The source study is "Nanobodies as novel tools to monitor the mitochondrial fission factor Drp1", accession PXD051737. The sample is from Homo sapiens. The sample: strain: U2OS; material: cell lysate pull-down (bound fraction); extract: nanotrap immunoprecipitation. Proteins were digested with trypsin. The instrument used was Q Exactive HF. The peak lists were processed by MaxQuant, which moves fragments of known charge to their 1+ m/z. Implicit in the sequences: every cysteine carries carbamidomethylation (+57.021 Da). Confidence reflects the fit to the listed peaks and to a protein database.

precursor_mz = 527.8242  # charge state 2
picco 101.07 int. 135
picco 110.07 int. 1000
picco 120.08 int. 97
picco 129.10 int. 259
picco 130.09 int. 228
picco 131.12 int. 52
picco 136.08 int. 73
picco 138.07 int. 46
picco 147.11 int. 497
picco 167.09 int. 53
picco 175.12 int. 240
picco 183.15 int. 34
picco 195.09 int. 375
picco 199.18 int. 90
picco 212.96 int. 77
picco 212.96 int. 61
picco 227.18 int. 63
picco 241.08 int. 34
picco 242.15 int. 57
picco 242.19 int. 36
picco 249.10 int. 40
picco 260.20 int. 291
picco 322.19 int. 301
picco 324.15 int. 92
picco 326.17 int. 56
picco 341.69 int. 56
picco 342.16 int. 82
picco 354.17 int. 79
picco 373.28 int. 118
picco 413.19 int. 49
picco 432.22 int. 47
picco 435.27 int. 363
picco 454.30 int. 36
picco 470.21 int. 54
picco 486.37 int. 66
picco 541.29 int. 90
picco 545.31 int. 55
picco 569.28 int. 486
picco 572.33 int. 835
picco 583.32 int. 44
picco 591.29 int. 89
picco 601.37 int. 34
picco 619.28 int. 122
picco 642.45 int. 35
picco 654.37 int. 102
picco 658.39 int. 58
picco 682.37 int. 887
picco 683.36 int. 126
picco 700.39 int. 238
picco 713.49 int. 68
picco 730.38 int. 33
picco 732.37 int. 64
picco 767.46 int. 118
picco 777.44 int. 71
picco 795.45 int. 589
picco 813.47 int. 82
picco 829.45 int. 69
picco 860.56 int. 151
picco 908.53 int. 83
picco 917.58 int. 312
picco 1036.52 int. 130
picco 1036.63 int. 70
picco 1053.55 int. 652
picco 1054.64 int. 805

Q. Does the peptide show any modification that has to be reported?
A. Modifications to report: none.

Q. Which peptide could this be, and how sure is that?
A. HGFAGVILIK
Chance of being right: 99%
Not ruled out: -

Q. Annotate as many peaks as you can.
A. 110.07 is immonium H, 120.08 is immonium F, 129.10 is y1-H2O+, 130.09 is y1-NH3+, 147.11 is y1+, 167.09 is a2+, 195.09 is b2+, 199.18 is internal-IL-CO, 227.18 is internal-IL, 242.19 is y2-H2O+, 260.20 is y2+, 324.15 is b3-H2O+, 341.69 is b7++, 342.16 is b3+, 373.28 is y3+, 413.19 is b4+, 470.21 is b5+, 486.37 is y4+, 541.29 is a6+, 569.28 is b6+, 642.45 is y6+, 654.37 is a7+, 682.37 is b7+, 713.49 is y7+, 767.46 is a8+, 777.44 is b8-H2O+, 795.45 is b8+, 860.56 is y8+, 908.53 is b9+, 917.58 is y9+, 1054.64 is parent+

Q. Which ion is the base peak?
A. The peak at m/z 110.07 comes from immonium H, that is, the immonium ion of histidine.

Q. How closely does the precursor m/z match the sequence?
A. The calculated m/z comes out at 527.8240, for an error of +0.3 ppm.